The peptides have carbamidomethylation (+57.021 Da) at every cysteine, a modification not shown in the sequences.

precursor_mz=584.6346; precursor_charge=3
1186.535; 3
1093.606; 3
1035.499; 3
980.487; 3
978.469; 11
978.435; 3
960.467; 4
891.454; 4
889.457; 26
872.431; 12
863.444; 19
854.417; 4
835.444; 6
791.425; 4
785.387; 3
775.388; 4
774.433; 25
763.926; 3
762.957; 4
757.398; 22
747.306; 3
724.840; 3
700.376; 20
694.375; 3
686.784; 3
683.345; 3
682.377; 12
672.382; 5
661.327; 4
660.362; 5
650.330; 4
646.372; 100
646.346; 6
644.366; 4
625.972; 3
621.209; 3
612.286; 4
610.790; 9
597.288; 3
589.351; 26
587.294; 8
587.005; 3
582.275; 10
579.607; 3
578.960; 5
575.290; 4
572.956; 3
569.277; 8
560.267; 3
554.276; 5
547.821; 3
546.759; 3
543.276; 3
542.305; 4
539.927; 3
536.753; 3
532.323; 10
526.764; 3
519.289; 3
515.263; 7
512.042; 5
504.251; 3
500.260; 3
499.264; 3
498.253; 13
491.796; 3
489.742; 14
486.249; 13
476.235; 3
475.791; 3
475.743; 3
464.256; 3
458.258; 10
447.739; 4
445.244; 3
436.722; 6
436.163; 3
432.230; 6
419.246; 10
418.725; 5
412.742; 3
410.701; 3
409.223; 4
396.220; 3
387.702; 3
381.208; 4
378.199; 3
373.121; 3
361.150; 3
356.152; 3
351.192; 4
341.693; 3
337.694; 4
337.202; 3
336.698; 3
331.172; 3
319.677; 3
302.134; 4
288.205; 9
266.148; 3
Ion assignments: y2 (288.205); y3 (419.246); y4 (532.323); y5 (589.351); y6 (646.372); y7 (774.433); y8 (889.457); y9^2+ (526.764); b4 (486.249); b5 (587.294); b6 (700.376); b7 (863.444); b7^2+ (432.230); b8 (978.469); b8^2+ (489.742); b10^2+ (582.275); b11^2+ (610.790); y7-NH3 (757.398); y8-NH3 (872.431); y8-NH3^2+ (436.722); y9-NH3 (1035.499); y13-NH3^2+ (775.388); b3-H2O (331.172); b5-H2O (569.277); b6-H2O (682.377); b6-NH3 (683.345); b6-H2O^2+ (341.693); b8-H2O (960.467); a6 (672.382); a7 (835.444); parent-NH3^3+ (578.960); internal YHTL (515.263)
Peptide call: GKYHTLYDQGGLMLR (firm)
Mods: none
Error: -0.3 ppm
Intensity explained: 63%
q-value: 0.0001
Protein match: DUF1349 domain-containing protein (BJG266_LOCUS9418, A0A813YEX3)
Position in protein: 63-77
Residues whose order the peaks leave open: G1-H4, L14-R15

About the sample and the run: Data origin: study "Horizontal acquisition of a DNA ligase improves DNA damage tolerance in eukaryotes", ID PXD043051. Organism of origin: Adineta vaga. The digest was prepared with trypsin. Measurements were performed with timsTOF Pro as the instrument.